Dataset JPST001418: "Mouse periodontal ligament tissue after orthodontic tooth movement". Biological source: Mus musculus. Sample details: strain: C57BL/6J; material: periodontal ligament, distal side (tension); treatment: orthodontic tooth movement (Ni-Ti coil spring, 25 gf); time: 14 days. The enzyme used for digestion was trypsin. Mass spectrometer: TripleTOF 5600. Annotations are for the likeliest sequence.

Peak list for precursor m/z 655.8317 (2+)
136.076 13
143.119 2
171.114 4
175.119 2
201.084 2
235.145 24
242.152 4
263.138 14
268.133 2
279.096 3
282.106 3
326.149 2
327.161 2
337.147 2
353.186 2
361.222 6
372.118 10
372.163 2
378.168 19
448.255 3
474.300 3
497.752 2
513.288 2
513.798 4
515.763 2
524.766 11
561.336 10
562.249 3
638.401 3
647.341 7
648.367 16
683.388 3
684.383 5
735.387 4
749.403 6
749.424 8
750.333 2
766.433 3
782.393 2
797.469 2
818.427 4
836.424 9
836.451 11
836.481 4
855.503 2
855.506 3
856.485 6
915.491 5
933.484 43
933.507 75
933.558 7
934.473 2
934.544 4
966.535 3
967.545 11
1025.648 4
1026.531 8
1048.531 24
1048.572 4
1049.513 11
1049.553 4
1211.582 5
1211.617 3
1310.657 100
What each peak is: p = 1310.657 | y9 = 933.507 | y10 = 1048.531 | a2 = 235.145 | b3 = 378.168 | y6 = 648.367 | b2 = 263.138 | imm. Y = 136.076 | y10++ = 524.766 | y8 = 836.451 | y5 = 561.336 | y7 = 749.424 | y3 = 361.222 | y9-H2O = 915.491 | y11 = 1211.582 | y8-H2O = 818.427 | internal-YD = 279.096 | y4 = 474.300 | b5 = 562.249 | y1 = 175.119 | b7 = 750.333 | y10-H2O++ = 515.763
Best match: VYDPSTSSLSVR
Chance of being right: 99%
Mass error: -1.9 ppm
Intensity explained: 63%
Backbone bonds with an ion: 10 of 11
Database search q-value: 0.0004
Source protein: Collagen alpha-1(XII) chain (Col12a1, Q60847)
Protein positions: 1854-1865
Measured neutral mass: 1309.649 Da